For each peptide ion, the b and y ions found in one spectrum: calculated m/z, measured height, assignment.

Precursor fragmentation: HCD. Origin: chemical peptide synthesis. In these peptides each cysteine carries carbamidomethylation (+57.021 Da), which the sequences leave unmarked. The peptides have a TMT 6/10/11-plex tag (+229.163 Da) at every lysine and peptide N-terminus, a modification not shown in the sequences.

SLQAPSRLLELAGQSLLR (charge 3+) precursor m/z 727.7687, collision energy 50
175.119	90	y1
288.203	11	y2
317.202	50	b1
401.287	7	y3
430.286	46	b2
485.288	9	b7++
488.319	7	y4
541.830	4	b8++
558.345	100	b3
598.372	8	b9++
616.378	2	y5
629.382	70	b4
662.893	40	b10++
673.399	11	y6
719.435	10	b11++
726.435	3	b5
728.436	1	y13++
744.436	16	y7
754.954	6	b12++
783.464	7	b13++
812.481	6	y15++
813.467	6	b6
847.494	3	b14++
857.520	18	y8
986.563	14	y9
1082.652	2	b8
1099.647	11	y10
1212.731	7	y11
1324.779	5	b10
1565.921	1	b13

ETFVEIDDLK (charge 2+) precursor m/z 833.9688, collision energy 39
359.213	59	b1
376.276	53	y1
460.260	50	b2
489.360	100	y2
604.387	46	y3
607.329	58	b3
706.397	37	b4
719.414	22	y4
832.498	16	y5
835.440	48	b5
948.524	10	b6
961.540	16	y6
1060.609	8	y7
1063.551	15	b7
1178.578	24	b8
1207.677	5	y8
1291.662	4	b9
1308.725	5	y9

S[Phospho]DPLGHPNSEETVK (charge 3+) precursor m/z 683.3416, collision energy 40
376.276	100	y1
397.169	10	b1
458.710	5	b6++
475.344	38	y2
512.195	49	b2
566.806	7	y8++
576.392	43	y3
609.248	5	b3
635.335	3	y9++
705.434	31	y4
722.332	11	b4
779.354	24	b5
834.477	10	y5
921.509	20	y6
1035.552	10	y7
1132.605	16	y8

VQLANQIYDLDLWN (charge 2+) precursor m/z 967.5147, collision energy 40
133.061	2	y1
319.140	11	y2
329.239	31	b1
457.297	64	b2
570.381	70	b3
641.418	67	b4
755.461	44	b5
883.520	100	b6
996.604	23	b7
1159.667	3	b8
1274.694	9	b9
1502.805	3	b11

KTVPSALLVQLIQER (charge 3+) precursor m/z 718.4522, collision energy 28
175.119	17	y1
294.218	5	b1++
304.162	4	y2
344.742	26	b2++
393.727	2	y6++
394.276	98	b3++
432.220	11	y3
442.802	4	b4++
443.261	1	y7++
486.318	20	b5++
521.837	64	b6++
545.304	21	y4
578.379	100	b7++
587.428	3	b1
634.921	81	b8++
658.388	27	y5
684.455	31	b9++
688.476	6	b2
748.484	30	b10++
786.447	45	y6
787.544	13	b3
805.026	10	b11++
861.568	2	b12++
885.515	53	y7
971.629	3	b5
990.119	4	b14++
998.599	54	y8
1042.666	9	b6
1111.683	12	y9
1155.750	11	b7
1182.720	6	y10
1268.834	9	b8
1269.753	9	y11
1366.805	60	y12
1465.874	2	y13

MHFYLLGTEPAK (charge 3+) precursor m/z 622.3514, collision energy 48
249.638	18	b2++
272.686	5	y3++
323.173	25	b3++
361.211	39	b1
376.276	36	y1
404.704	8	b4++
447.313	28	y2
498.270	100	b2
544.366	36	y3
645.338	33	b3
673.408	1	y4
808.401	10	b4
831.477	2	y6
921.485	2	b5

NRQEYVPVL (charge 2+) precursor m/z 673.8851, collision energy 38
132.102	4	y1
231.170	16	y2
328.223	48	y3
344.213	2	b1
379.211	87	b4++
427.292	2	y4
460.743	100	b5++
500.314	7	b2
502.282	4	y8++
510.277	100	b6++
558.804	98	b7++
608.338	28	b8++
757.415	24	b4
920.479	35	b5
1019.547	43	b6

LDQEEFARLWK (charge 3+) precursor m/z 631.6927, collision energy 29
281.681	5	y2++
338.223	4	y3++
343.254	14	b1
376.276	30	y1
458.281	64	b2
525.327	100	y6++
562.355	39	y2
586.340	7	b3
589.848	79	y7++
609.819	40	b8++
654.369	6	y8++
666.361	8	b9++
675.439	27	y3
715.382	29	b4
718.398	80	y9++
759.401	7	b10++
775.912	21	y10++
844.425	28	b5
991.493	4	b6

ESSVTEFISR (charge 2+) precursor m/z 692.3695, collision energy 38
175.119	94	y1
262.151	21	y2
359.213	52	b1
375.235	8	y3
446.245	21	b2
522.303	58	y4
533.277	37	b3
632.345	44	b4
651.346	7	y5
733.393	31	b5
752.394	15	y6
851.462	9	y7
862.436	100	b6
938.494	14	y8
1009.504	45	b7
1025.526	35	y9
1122.588	7	b8
1209.620	12	b9

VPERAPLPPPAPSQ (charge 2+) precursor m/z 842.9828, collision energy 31
147.076	14	y1
234.108	13	y2
329.239	100	b1
331.161	65	y3
402.198	1	y4
496.808	7	b7++
499.251	9	y5
545.335	29	b8++
555.334	4	b3
593.861	41	b9++
596.304	35	y6
642.387	14	b10++
677.906	58	b11++
678.867	4	y13++
693.357	62	y7
711.435	3	b4
726.432	5	b12++
769.948	15	b13++
782.472	5	b5
903.493	1	y9
974.531	1	y10
992.609	48	b7
1089.662	9	b8
1130.632	3	y11
1186.715	1	b9
1259.674	1	y12
1354.804	31	b11
1356.727	73	y13